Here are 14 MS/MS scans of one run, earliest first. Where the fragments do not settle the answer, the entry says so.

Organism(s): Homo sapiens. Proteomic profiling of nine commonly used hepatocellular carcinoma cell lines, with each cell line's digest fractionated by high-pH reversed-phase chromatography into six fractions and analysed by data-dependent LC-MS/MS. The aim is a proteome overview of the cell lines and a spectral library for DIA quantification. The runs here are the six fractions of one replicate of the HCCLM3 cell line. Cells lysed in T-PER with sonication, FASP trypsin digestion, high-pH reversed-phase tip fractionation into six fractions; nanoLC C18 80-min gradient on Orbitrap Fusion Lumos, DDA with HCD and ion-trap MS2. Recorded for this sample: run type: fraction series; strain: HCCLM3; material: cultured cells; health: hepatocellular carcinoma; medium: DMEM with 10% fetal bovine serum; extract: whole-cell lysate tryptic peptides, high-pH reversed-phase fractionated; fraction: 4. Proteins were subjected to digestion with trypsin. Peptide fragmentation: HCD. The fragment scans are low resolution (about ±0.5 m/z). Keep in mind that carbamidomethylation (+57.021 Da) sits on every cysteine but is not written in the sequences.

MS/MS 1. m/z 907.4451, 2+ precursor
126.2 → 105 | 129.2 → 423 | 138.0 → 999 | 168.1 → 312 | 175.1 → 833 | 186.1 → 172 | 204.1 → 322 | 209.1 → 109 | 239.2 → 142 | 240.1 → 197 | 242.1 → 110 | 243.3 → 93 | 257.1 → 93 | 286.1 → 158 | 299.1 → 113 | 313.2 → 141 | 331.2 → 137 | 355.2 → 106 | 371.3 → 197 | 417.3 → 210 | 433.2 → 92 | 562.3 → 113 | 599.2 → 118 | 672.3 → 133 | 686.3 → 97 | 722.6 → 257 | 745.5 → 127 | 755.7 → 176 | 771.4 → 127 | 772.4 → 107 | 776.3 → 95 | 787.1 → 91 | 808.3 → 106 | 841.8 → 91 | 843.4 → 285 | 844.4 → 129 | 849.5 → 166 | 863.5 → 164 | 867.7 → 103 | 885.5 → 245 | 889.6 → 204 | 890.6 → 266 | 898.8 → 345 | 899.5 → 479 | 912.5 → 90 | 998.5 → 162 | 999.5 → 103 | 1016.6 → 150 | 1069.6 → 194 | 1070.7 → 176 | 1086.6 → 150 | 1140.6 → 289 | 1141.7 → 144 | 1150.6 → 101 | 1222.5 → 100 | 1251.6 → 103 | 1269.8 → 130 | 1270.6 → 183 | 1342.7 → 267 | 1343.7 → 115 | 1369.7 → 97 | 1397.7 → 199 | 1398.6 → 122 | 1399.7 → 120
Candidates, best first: {"LKEIYENMAPGENKR + a sodium ion in place of a proton (+21.982 Da) (site open)": "85%", "other": "15%"}
Fragment matches: 175.1 is y(1), 417.3 is y(3), 771.4 is y(7), 1016.6 is y(9), 722.6 is y(12)^2, 787.1 is y(13)^2, 242.1 is b(2), 371.3 is b(3), 912.5 is b(7), 1397.7 is b(12), 885.5 is y(8)-17, 998.5 is y(9)-18, 1150.6 is y(10)-17, 1251.6 is b(11)-17, 898.8 is parent-18^2, 999.5 is y(9)-18 iso1, 1398.6 is b(12) iso1

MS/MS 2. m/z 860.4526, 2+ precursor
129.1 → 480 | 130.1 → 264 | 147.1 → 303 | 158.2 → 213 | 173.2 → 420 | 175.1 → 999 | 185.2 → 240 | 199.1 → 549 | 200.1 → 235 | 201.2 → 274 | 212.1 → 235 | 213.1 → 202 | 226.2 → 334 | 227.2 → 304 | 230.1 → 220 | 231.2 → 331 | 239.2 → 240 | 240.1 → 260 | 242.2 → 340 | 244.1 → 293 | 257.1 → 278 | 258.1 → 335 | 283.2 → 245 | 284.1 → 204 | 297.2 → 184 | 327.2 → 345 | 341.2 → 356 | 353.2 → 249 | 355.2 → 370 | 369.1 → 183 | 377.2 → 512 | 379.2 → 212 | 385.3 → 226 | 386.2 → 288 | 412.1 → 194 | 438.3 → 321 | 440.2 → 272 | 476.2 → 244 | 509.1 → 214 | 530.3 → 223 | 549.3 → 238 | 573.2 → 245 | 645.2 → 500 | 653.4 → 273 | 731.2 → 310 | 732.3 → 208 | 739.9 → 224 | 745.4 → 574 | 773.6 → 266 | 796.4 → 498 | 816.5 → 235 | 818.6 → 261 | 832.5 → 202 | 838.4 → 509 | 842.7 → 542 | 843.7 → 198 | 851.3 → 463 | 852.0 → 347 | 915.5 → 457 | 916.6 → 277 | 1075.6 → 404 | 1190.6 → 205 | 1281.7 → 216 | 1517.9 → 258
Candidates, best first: {"LKHEDTNLASSTLLR with a sodium ion in place of a proton (+21.982 Da) (unlocalised)": "20%", "LKHEDTNLASSTIIR with a sodium ion in place of a proton (+21.982 Da); the site is not settled": "20%", "other": "60%"}
Leucine and isoleucine cannot be told apart here.
Fragment matches under the best match: 175.1 is y(1), 1075.6 is y(10), 1190.6 is y(11), 739.9 is y(13)^2, 242.2 is b(2), 379.2 is b(3), 530.3 is b(4), 645.2 is b(5), 773.6 is b(14)^2, 158.2 is y(1)-17, 851.3 is parent-18^2

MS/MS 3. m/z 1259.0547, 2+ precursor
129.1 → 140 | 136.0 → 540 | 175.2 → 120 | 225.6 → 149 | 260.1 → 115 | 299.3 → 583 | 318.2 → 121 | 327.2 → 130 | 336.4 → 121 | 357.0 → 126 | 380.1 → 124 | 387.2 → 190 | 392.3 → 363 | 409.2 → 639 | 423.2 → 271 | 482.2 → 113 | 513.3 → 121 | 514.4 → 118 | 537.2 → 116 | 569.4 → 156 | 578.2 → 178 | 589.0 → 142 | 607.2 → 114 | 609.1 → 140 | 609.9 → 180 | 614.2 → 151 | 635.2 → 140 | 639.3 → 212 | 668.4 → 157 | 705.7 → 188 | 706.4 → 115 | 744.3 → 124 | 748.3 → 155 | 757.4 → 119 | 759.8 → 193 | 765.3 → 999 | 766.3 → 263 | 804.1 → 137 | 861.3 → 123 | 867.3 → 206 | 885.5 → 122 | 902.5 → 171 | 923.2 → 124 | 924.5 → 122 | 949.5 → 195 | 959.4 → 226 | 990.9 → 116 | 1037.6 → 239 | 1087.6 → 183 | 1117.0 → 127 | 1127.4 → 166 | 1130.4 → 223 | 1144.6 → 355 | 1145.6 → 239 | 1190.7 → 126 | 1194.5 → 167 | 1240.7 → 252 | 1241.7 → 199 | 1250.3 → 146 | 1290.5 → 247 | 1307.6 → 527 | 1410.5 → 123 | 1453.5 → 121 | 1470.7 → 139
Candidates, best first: {"YYDGDVGNYYYGQGHPMKPHR": "99%"}
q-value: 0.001
Order not fixed by the main ion series: D3-D5, V6-Y9, P19-H20
Fragment matches: 175.2 is y(1), 409.2 is y(3), 537.2 is y(4), 668.4 is y(5), 765.3 is y(6), 902.5 is y(7), 959.4 is y(8), 1087.6 is y(9), 1144.6 is y(10), 1307.6 is y(11), 1470.7 is y(12), 327.2 is b(2), 614.2 is b(5), 990.9 is b(17)^2, 885.5 is y(7)-17, 1290.5 is y(11)-17, 867.3 is b(8)-17, 299.3 is a(2), 766.3 is y(6) iso1, 1145.6 is y(10) iso1

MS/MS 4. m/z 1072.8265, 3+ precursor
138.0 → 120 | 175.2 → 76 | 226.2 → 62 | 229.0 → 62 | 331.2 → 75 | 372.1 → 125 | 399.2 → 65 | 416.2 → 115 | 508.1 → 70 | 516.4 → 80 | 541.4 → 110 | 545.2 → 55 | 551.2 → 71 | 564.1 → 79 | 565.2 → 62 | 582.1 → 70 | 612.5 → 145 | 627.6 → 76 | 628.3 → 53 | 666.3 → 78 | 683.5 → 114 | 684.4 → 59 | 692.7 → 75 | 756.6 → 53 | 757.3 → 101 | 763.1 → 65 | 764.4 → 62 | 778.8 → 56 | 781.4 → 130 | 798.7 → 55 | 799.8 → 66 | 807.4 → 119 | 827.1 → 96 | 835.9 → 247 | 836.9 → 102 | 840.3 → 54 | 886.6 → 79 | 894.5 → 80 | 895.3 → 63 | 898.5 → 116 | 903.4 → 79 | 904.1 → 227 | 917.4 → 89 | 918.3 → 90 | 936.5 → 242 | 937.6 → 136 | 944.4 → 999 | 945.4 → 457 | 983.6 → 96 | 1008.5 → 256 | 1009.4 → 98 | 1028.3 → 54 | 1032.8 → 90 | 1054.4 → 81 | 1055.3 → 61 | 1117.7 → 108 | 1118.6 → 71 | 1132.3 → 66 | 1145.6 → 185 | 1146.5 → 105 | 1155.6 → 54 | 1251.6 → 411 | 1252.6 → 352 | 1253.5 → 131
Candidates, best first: {"GGHHRPDSSTLHTDDGYMPMSPGVAPVPSGR via the M+1 peak": "90%"}
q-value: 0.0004
Order not fixed by the main ion series: G1-R5, P6-D7, S8-L11, H12-D15, Y17-M18, P19-S21, P22-V24, P26-V27, P28-G30
Fragment matches: 175.2 is y(1), 416.2 is y(4), 612.5 is y(6), 683.5 is y(7), 936.5 is y(10), 1251.6 is y(13), 545.2 is b(5), 757.3 is b(7), 1145.6 is b(11), 807.4 is b(15)^2, 835.9 is b(16)^2, 399.2 is y(4)-17, 666.3 is y(7)-17, 372.1 is b(4)-17, 827.1 is b(16)-18^2, 917.4 is b(17)^2 or y(18)^2, 684.4 is y(7) iso1, 937.6 is y(10) iso1, 1146.5 is b(11) iso1, 1252.6 is y(13) iso1

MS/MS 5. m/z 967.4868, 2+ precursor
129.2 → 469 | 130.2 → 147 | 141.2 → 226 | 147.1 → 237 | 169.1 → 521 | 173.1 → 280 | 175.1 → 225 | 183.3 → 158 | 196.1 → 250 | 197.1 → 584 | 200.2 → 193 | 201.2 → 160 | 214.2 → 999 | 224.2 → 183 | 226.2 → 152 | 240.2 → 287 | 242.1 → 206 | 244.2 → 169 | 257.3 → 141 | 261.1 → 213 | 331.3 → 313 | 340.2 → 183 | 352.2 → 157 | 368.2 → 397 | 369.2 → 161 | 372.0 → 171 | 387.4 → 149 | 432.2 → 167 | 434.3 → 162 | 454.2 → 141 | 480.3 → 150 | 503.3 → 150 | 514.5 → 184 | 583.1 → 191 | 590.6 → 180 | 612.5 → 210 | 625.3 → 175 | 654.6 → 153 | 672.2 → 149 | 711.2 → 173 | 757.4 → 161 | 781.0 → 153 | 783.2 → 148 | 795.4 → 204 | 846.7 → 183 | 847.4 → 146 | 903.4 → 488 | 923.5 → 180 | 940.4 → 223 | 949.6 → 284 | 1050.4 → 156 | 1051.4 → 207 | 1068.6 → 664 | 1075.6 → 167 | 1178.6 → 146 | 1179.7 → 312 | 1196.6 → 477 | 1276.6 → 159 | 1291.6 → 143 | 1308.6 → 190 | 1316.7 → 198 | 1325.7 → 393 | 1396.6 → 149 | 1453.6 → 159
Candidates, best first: none found

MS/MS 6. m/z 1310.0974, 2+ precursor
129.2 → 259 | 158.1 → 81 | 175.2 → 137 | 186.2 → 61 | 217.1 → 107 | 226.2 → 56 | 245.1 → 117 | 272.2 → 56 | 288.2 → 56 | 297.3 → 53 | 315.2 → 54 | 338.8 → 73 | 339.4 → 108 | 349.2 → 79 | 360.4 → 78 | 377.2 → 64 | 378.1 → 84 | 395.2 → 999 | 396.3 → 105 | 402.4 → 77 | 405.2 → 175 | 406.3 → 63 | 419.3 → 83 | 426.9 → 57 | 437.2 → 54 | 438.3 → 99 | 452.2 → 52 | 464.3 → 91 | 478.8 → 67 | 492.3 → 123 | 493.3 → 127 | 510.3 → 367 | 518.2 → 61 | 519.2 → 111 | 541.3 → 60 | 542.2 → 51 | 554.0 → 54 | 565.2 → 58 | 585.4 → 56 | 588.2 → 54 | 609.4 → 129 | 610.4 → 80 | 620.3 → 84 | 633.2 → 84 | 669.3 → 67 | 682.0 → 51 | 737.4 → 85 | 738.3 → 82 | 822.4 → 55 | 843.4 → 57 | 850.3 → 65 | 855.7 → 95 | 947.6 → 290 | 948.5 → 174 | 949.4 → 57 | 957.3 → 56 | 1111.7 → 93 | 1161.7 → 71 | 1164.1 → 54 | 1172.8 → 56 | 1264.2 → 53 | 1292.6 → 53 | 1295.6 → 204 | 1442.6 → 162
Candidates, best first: {"EGKPFCNNETFGQYPLQVN[+0.9840]GYR": "40%", "other": "60%"}
Fragment matches: 175.2 is y(1), 395.2 is y(3), 510.3 is y(4), 609.4 is y(5), 737.4 is y(6), 947.6 is y(8), 1295.6 is y(11), 1442.6 is y(12), 315.2 is b(3), 158.1 is y(1)-17, 377.2 is y(3)-18, 378.1 is y(3)-17, 492.3 is y(4)-18, 493.3 is y(4)-17, 297.3 is b(3)-18, 541.3 is b(5)-18, 396.3 is y(3) iso1, 948.5 is y(8) iso1

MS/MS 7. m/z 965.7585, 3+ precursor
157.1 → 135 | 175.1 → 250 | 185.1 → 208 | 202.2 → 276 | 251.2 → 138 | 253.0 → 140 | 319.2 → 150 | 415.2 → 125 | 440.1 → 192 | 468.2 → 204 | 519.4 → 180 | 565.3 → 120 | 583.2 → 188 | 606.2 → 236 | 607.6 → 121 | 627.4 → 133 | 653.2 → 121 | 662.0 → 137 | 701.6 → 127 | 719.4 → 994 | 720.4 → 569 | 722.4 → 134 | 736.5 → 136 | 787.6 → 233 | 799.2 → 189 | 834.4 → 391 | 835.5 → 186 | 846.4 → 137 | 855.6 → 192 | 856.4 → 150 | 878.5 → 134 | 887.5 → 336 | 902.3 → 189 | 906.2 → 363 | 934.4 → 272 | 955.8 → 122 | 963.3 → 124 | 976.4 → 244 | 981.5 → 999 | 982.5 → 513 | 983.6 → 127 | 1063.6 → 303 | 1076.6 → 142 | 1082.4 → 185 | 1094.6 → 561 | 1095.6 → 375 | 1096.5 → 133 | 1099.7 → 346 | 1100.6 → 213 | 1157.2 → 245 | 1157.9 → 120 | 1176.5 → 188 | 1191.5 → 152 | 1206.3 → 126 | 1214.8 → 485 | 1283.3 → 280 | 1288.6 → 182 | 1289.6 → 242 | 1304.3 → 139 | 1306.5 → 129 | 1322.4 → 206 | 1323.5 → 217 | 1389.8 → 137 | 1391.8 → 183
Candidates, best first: no reliable match

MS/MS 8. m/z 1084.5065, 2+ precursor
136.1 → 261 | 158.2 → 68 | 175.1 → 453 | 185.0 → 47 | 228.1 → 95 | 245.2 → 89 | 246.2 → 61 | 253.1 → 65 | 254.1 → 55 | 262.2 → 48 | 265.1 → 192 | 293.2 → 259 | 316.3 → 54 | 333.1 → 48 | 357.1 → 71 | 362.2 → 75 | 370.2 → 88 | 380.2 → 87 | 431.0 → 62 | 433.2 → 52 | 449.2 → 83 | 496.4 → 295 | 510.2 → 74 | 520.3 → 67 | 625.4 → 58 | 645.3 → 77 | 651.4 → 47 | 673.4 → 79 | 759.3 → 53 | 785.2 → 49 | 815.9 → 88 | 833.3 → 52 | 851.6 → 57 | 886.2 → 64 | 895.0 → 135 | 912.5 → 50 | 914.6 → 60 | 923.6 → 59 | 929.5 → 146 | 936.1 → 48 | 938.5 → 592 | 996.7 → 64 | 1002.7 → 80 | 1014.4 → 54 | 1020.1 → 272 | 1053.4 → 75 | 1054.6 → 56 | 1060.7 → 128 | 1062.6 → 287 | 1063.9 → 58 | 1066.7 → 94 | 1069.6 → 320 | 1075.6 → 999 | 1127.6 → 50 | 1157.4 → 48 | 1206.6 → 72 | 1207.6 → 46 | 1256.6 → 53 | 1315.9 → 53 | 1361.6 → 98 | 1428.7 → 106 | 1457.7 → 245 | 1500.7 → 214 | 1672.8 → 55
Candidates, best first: unassigned

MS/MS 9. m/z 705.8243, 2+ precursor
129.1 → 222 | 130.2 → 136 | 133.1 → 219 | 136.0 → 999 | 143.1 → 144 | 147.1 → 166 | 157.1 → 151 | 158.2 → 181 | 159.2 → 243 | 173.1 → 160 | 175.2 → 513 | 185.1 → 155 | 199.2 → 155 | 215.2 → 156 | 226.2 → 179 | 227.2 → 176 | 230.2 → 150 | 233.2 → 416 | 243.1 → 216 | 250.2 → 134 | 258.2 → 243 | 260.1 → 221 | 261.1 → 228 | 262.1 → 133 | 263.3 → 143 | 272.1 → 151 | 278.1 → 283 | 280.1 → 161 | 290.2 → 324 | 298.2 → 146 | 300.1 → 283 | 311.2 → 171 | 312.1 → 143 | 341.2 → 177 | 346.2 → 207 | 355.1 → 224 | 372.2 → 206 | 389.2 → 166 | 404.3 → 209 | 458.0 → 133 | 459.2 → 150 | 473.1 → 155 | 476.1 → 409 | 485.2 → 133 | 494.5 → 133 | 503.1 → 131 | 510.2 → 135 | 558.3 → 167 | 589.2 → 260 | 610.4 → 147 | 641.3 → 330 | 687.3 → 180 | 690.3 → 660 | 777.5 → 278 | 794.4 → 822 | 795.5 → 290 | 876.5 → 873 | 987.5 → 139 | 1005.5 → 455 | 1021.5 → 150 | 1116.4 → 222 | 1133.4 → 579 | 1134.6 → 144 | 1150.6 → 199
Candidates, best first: {"YNQEWTLWDR": "99%"}
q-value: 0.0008
Order not fixed by the main ion series: Y1-N2
Fragment matches: 175.2 is y(1), 290.2 is y(2), 476.1 is y(3), 589.2 is y(4), 690.3 is y(5), 876.5 is y(6), 1005.5 is y(7), 1133.4 is y(8), 278.1 is b(2), 157.1 is y(1)-18, 272.1 is y(2)-18, 459.2 is y(3)-17, 1116.4 is y(8)-17, 260.1 is b(2)-18, 261.1 is b(2)-17, 389.2 is b(3)-17, 250.2 is a(2), 159.2 is imm. W, 1134.6 is y(8) iso1

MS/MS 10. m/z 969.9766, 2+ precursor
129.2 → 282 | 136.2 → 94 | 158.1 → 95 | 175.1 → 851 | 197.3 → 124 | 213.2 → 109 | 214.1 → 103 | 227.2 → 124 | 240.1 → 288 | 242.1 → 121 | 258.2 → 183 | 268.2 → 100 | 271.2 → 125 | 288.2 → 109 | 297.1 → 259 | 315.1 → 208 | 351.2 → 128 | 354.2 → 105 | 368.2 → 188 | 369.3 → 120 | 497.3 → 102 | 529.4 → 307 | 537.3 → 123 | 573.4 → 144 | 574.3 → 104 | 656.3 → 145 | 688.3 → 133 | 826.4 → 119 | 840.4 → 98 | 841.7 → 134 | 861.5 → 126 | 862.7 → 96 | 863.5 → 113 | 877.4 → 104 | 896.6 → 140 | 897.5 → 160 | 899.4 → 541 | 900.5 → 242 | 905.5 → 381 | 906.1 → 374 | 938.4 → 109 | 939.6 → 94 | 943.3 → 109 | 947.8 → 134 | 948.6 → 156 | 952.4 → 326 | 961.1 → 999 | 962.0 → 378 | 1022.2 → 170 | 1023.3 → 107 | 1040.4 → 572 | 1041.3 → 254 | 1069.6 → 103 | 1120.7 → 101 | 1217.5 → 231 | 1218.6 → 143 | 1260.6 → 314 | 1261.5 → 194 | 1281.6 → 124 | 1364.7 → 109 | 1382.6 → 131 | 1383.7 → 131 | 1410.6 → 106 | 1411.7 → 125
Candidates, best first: {"EQGVTFPSGDIQEQLIR with a sodium ion in place of a proton (+21.982 Da); the site is not settled": "90%"}
Fragment matches: 175.1 is y(1), 288.2 is y(2), 529.4 is y(4), 899.4 is y(7), 905.5 is y(16)^2, 258.2 is b(2), 315.1 is b(3), 1040.4 is b(10), 1281.6 is b(12), 1410.6 is b(13), 158.1 is y(1)-17, 271.2 is y(2)-17, 1260.6 is y(11)-17, 240.1 is b(2)-18, 297.1 is b(3)-18, 497.3 is b(5)-18, 961.1 is parent-18^2, 900.5 is y(7) iso1, 1041.3 is b(10) iso1, 1261.5 is y(11)-17 iso1

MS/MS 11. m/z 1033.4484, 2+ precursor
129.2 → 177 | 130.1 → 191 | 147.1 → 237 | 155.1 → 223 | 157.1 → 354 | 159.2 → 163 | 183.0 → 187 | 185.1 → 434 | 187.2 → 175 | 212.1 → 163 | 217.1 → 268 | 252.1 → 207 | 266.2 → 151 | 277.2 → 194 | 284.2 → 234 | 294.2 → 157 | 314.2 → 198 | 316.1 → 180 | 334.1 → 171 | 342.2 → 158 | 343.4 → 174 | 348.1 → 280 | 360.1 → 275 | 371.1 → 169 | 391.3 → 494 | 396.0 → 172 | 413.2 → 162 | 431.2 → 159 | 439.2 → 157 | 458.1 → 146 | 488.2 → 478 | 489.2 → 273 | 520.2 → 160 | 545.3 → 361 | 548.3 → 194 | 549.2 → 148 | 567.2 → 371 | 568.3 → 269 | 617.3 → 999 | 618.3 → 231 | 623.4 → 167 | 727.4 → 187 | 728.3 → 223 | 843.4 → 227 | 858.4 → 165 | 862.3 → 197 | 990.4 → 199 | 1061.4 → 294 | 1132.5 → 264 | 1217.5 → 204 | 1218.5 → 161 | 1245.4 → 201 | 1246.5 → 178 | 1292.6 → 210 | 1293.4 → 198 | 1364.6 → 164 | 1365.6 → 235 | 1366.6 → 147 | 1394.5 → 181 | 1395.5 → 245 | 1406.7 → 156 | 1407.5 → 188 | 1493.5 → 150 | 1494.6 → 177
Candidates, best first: {"LATGSDDNCAAFFEGPPFK and a sodium ion in place of a proton (+21.982 Da), position not fixed by the fragments": "90%"}
Fragment matches: 147.1 is y(1), 294.2 is y(2), 391.3 is y(3), 488.2 is y(4), 545.3 is y(5), 843.4 is y(7), 990.4 is y(8), 1061.4 is y(9), 1132.5 is y(10), 567.2 is y(10)^2, 1292.6 is y(11), 1406.7 is y(12), 862.3 is y(15)^2, 185.1 is b(2), 130.1 is y(1)-17, 277.2 is y(2)-17, 157.1 is a(2), 1293.4 is y(11) iso1

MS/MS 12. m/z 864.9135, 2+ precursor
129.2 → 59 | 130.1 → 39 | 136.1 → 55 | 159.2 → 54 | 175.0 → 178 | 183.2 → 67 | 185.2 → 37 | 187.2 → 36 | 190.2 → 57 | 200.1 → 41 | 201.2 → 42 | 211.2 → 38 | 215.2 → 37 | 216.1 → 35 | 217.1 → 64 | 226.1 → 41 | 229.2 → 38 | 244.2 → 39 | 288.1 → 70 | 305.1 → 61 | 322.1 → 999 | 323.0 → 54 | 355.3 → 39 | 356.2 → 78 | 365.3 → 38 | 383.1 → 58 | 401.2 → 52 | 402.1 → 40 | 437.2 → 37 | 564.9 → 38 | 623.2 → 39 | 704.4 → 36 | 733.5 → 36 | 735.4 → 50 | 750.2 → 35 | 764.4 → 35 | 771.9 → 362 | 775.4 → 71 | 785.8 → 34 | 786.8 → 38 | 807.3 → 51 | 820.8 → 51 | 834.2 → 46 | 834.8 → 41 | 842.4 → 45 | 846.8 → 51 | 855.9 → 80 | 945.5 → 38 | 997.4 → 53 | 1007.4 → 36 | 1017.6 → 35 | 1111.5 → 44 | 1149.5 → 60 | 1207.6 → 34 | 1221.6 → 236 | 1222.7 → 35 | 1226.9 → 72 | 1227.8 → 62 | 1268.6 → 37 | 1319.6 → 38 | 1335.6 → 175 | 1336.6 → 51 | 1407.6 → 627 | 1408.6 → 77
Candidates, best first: {"ADLTAEMISAPLGDFR plus a sodium ion in place of a proton (+21.982 Da), site not determined": "90%"}
Fragment matches: 175.0 is y(1), 322.1 is y(2), 437.2 is y(3), 704.4 is y(6), 775.4 is y(7), 771.9 is y(14)^2, 187.2 is b(2), 401.2 is b(4), 623.2 is b(6), 1407.6 is b(14), 305.1 is y(2)-17, 383.1 is b(4)-18, 1007.4 is b(10)-18, 159.2 is a(2), 997.4 is a(10), 855.9 is parent-18^2, 1408.6 is b(14) iso1

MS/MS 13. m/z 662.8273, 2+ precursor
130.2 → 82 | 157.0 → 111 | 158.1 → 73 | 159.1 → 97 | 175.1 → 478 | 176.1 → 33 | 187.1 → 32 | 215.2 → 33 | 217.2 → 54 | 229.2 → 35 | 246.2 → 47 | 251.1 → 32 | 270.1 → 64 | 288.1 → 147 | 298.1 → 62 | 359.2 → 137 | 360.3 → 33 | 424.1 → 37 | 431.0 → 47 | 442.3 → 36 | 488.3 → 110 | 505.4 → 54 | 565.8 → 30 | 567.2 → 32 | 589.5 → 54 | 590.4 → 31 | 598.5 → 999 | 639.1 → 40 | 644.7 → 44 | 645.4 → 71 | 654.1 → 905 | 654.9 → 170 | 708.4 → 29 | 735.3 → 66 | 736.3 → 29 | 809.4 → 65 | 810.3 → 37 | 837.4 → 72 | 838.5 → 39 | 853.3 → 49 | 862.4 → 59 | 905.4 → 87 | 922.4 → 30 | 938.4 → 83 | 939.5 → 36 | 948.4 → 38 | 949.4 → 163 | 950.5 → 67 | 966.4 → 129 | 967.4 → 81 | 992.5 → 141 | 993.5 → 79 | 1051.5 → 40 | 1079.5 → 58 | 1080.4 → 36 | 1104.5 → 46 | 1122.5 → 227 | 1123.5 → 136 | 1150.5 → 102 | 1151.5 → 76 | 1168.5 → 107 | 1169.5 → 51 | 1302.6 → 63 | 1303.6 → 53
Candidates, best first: {"EWSGLLEELAR and a sodium ion in place of a proton (+21.982 Da), position not fixed by the fragments": "90%"}
Fragment matches: 175.1 is y(1), 246.2 is y(2), 359.2 is y(3), 488.3 is y(4), 922.4 is y(8), 505.4 is y(9)^2, 598.5 is y(10)^2, 837.4 is b(7), 966.4 is b(8), 1079.5 is b(9), 1150.5 is b(10), 157.0 is y(1)-18, 229.2 is y(2)-17, 735.3 is y(6)-17, 905.4 is y(8)-17, 992.5 is y(9)-17, 298.1 is b(2)-18, 442.3 is b(4)-18, 948.4 is b(8)-18, 949.4 is b(8)-17, 288.1 is a(2), 809.4 is a(7), 938.4 is a(8), 1051.5 is a(9), 1122.5 is a(10), 654.1 is parent-18^2, 159.1 is imm. W, 360.3 is y(3) iso1, 736.3 is y(6)-17 iso1, 838.5 is b(7) iso1, 950.5 is b(8)-17 iso1, 967.4 is b(8) iso1, 993.5 is y(9)-17 iso1, 1080.4 is b(9) iso1, 1151.5 is b(10) iso1

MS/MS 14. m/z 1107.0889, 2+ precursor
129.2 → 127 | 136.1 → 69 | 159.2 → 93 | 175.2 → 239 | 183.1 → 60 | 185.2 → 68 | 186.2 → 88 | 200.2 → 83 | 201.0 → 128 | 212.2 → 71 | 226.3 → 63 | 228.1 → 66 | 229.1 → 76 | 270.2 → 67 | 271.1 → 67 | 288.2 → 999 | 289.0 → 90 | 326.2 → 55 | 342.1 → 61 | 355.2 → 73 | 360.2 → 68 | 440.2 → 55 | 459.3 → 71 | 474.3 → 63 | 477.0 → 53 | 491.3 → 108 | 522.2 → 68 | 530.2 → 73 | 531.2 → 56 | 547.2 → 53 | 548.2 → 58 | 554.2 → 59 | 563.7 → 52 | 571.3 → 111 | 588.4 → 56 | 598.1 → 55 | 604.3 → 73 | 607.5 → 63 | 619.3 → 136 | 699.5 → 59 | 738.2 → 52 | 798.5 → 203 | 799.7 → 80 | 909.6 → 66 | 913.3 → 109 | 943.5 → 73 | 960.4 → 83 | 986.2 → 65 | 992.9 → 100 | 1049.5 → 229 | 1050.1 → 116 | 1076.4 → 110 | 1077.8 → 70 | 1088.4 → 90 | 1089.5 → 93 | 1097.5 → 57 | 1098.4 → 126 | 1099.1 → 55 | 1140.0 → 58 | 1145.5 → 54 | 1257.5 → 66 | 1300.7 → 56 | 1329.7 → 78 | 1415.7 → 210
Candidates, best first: {"DIVPGDIVEIAVGDKVPADIR and a sodium ion in place of a proton (+21.982 Da), position not fixed by the fragments": "90%"}
Fragment matches: 175.2 is y(1), 288.2 is y(2), 474.3 is y(4), 571.3 is y(5), 798.5 is y(7), 992.9 is y(19)^2, 1049.5 is y(20)^2, 229.1 is b(2), 619.3 is b(6), 960.4 is b(9), 1300.7 is b(13), 1415.7 is b(14), 270.2 is y(2)-18, 554.2 is y(5)-17, 201.0 is a(2), 1098.4 is parent-18^2, 799.7 is y(7) iso1